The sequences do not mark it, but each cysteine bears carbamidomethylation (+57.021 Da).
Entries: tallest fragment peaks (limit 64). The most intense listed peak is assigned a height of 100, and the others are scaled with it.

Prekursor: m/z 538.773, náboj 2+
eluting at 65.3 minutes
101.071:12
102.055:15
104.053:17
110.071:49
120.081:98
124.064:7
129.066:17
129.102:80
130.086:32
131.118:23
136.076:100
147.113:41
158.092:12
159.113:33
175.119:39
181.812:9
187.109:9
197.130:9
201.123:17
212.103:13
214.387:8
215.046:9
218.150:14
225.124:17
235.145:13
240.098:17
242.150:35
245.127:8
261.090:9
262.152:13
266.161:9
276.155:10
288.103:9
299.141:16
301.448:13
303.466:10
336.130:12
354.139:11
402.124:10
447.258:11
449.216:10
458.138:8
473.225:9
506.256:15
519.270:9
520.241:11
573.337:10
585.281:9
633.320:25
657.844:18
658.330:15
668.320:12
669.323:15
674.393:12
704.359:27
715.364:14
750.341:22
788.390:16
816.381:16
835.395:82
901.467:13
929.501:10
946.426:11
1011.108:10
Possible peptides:
- LQMAIEESR [50%]
- LQMALEESR [50%]
Precursor neutral mass: 1075.531 Da
Assignments (best match): immonium Q (101.071), immonium E (102.055), immonium M (104.053), y_1-NH3 (158.092), y_1 (175.119), b_2-NH3 (225.124), b_2 (242.150), y_2-NH3 (245.127), y_2 (262.152), y_8-H2O^2 (473.225), y_4 (520.241), y_5 (633.320), b_6-NH3 (669.323), y_6 (704.359), y_7 (835.395), y_8-NH3 (946.426)

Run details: The specimen is from Sus scrofa domesticus. enzyme=trypsin. Spectra from Q Exactive HF, fragmentation method HCD.